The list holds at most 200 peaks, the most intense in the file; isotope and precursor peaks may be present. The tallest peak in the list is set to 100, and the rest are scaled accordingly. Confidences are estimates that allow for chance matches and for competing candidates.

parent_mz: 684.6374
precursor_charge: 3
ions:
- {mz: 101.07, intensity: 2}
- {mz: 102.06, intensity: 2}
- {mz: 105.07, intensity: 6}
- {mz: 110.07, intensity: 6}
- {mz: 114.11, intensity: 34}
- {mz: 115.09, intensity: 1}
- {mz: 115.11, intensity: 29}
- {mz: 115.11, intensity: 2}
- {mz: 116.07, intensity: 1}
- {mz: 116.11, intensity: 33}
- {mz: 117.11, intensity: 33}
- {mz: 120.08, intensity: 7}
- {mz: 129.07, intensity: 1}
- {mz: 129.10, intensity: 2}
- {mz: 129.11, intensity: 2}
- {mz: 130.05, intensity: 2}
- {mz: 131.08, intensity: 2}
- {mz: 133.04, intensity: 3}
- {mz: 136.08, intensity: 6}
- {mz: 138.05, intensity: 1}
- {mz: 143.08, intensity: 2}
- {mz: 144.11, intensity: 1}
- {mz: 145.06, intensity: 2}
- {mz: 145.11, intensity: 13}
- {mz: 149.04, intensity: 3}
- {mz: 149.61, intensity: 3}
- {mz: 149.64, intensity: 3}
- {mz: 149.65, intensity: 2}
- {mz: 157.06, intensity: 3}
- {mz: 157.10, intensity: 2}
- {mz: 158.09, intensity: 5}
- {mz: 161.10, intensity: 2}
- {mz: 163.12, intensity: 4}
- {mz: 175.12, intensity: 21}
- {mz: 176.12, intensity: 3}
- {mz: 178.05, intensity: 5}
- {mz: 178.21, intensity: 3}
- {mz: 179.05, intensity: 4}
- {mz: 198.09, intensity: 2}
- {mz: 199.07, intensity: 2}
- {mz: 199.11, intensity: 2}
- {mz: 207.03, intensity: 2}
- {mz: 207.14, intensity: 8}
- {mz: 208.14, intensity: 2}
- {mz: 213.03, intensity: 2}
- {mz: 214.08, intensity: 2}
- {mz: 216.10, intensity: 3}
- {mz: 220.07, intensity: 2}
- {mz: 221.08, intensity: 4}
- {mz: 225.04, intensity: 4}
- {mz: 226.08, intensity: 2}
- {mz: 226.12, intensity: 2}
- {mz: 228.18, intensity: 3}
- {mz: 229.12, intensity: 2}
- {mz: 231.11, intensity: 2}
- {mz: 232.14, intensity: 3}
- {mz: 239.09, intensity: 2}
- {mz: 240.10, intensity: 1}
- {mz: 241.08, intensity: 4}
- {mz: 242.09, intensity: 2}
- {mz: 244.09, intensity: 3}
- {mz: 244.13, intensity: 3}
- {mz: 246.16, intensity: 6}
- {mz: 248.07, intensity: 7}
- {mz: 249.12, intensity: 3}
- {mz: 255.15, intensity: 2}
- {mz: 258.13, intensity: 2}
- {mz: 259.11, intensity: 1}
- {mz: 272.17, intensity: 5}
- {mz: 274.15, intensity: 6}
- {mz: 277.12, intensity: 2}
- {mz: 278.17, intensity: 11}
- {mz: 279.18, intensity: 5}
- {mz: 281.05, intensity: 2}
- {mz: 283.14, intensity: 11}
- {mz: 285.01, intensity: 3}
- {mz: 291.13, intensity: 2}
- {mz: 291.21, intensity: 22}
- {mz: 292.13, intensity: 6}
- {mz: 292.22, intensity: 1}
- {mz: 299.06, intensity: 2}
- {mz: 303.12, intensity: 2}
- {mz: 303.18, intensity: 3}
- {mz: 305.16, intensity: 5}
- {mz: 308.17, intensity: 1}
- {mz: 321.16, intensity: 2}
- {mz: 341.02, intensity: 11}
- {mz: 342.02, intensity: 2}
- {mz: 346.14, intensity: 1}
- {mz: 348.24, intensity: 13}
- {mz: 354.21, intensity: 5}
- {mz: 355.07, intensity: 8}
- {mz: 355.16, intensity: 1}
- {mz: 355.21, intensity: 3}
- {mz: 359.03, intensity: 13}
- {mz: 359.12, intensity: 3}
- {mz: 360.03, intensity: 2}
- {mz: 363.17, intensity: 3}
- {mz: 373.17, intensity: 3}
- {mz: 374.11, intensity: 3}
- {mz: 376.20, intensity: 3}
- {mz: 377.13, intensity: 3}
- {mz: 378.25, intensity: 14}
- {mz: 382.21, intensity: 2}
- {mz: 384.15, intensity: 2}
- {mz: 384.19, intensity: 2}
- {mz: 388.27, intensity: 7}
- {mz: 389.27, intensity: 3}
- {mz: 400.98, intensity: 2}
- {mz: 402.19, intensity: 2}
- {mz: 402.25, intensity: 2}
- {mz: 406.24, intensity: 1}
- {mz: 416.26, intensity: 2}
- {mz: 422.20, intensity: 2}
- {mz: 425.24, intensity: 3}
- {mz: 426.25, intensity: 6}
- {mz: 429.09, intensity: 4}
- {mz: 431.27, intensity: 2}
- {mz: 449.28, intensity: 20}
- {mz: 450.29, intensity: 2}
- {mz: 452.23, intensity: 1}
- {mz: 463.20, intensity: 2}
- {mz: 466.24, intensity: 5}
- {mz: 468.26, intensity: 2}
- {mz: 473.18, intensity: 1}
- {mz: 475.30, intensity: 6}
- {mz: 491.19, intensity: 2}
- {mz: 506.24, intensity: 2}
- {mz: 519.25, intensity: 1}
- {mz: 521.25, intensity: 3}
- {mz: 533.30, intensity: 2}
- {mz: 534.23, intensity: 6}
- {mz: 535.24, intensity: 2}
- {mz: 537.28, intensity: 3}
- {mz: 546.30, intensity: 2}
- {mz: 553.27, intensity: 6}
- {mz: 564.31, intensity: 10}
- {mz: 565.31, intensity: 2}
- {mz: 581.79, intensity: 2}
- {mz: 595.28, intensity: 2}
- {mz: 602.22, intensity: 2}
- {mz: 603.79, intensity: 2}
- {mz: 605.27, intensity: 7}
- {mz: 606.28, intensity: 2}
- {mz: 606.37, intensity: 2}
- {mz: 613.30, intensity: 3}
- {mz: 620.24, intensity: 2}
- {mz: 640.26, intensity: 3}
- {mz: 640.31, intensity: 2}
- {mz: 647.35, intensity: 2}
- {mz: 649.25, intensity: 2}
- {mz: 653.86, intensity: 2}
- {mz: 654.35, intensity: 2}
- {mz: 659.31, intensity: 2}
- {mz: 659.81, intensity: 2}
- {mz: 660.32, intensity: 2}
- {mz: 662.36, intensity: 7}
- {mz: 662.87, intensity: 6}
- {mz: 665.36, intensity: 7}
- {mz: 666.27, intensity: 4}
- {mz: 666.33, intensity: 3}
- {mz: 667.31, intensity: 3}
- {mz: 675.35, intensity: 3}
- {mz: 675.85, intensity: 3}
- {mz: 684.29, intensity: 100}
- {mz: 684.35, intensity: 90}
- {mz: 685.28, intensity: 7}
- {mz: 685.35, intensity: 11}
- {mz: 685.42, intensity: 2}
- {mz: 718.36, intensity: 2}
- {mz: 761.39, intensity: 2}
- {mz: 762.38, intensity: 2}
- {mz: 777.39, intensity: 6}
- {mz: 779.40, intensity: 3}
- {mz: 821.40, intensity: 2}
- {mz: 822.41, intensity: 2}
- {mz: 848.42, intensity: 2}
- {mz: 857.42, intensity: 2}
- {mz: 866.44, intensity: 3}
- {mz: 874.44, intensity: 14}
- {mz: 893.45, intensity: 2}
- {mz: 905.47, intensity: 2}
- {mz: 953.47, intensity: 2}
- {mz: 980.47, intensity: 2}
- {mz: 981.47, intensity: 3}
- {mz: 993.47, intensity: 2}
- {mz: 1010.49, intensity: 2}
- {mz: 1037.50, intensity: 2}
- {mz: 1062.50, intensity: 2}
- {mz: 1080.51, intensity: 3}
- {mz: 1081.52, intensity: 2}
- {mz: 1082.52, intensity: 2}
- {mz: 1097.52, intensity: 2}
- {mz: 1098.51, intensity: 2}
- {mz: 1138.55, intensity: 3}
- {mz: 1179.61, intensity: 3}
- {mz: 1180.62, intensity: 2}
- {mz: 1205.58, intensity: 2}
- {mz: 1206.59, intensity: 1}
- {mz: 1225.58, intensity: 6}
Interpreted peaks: 291.21 y1; 348.24 y2; 449.28 y3; 564.31 y4; 665.36 y5; 779.40 y6; 866.44 y7; 953.47 y8; 1010.49 y9; 1097.52 y10; 248.07 b2; 491.19 b5; 620.24 b6; 431.27 y3-H2O; 546.30 y4-H2O; 647.35 y5-H2O; 761.39 y6-H2O; 762.38 y6-NH3; 848.42 y7-H2O; 993.47 y9-NH3; 374.11 b4-H2O; 473.18 b5-H2O; 602.22 b6-H2O; 220.07 a2; 463.20 a5; 226.12 internal-SGV-H2O; 244.13 internal-SGV; 373.17 internal-SGVE; 102.06 imm E; 120.08 imm F; 133.04 imm C(cam); 145.11 tag ion; 114.11 reporter; 115.11 reporter; 115.11 reporter; 116.11 reporter; 117.11 reporter; 292.22 y1 M+1; 450.29 y3 M+1; 565.31 y4 M+1
Peptide: SC(+57.02)SGVEFSTSGSSNTDTGK(+144.10) - very high
Elemental formula: C78[13C]3H130N23[15N]O36S | Precursor mass error: +1.6 ppm | Intensity explained: 28% | Bond coverage: 13 of 18 | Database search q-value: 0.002 | Protein match: Non-selective voltage-gated ion channel VDAC2 (Vdac2, Q60930) | Measured neutral mass: 2050.890 Da | Stretches of unproven order: S1-C2, S3-V5, F7-T9

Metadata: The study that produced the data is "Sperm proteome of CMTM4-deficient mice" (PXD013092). This one is from Mus musculus. The sample: material: sperm; itraq mix: Cmtm4 knockout and wild type. Protein cleavage by trypsin. The peptides were measured on Q Exactive.